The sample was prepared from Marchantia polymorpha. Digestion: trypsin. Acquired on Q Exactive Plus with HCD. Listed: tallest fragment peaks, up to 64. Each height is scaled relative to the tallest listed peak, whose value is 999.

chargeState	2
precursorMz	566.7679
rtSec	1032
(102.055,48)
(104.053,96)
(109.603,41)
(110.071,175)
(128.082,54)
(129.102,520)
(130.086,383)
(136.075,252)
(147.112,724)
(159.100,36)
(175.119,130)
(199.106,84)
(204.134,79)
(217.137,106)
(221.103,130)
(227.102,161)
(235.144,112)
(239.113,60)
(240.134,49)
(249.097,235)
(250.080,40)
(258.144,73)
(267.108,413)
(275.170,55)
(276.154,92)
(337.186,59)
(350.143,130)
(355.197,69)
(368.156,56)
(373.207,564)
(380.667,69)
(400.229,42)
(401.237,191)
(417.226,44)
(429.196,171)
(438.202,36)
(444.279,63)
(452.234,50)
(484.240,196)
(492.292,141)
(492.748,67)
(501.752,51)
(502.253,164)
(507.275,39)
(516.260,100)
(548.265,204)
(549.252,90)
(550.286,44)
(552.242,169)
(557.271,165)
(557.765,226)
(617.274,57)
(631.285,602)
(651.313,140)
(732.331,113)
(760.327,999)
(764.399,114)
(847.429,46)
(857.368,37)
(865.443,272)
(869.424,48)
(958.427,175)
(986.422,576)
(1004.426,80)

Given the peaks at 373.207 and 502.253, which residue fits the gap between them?
Gap: 129.046 | Match: glutamate (E) | Residue mass: 129.043

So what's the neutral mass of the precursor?
Mass (neutral) 1131.521 Da, computed as (m/z − 1.00728) × 2.

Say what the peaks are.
{"y1+ +K": 147.112, "y2+ +E": 276.154, "y3+ +P": 373.207, "y4+ +E": 502.253, "y5+ +D": 617.274, "b3+ +MLR": 401.237, "b4+ +D": 516.260, "b5+ +D": 631.285, "b6+ +E": 760.327, "b6++": 380.667, "b7++ +P": 429.196, "b8+ +E": 986.422, "y1-H2O+": 129.102, "y1-NH3+": 130.086, "y2-H2O+": 258.144, "y3-H2O+": 355.197, "y4-H2O+": 484.240, "a2+": 217.137, "a6+": 732.331, "a8+": 958.427, "precursor-H2O++": 557.765, "internal-EP-CO": 199.106, "internal-EP": 227.102, "imm E": 102.055, "imm M": 104.053}

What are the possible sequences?
MLRDDEPEK
Confidence in the match: near certain, 99%
Other possibilities: none

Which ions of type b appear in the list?
b3, b4, b5, b6, b7 and b8.

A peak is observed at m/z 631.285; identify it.
m/z 631.285: b5+, the first 5 residues (MLRDD), charge 1+.

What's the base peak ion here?
m/z 760.327 is b6+: the first 6 residues (MLRDDE), charge 1+.